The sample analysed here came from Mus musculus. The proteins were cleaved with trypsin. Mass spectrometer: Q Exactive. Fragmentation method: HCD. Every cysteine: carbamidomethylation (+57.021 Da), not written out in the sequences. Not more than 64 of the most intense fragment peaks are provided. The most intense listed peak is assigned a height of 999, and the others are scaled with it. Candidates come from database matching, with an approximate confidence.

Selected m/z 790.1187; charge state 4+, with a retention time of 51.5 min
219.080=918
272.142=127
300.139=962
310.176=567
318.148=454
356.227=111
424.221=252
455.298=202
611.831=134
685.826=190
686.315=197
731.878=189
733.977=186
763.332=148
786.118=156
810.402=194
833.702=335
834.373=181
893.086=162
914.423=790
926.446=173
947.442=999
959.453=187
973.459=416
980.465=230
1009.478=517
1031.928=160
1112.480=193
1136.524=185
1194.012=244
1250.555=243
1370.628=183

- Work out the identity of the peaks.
  219.080 is b2 | 300.139 is b3-18 | 310.176 is y2 | 318.148 is b3 | 356.227 is int. K(+114.04)L | 424.221 is y3 | 455.298 is int. VK(+114.04)L | 685.826 is y11^2 | 733.977 is y17^3 | 810.402 is y7 | 833.702 is y20^3 | 914.423 is y21^3 | 947.442 is y22^3 | 973.459 is y8 | 980.465 is y23^3 | 1009.478 is y24^3 | 1031.928 is y16^2 | 1136.524 is y9 | 1370.628 is y11

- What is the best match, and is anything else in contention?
  MSVVK(+114.04)LVSHEQCM(+15.99)QPHYYGSEINYK 99%

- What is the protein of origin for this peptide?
  Urokinase-type plasminogen activator (Plau, P06869), residues 336 to 360.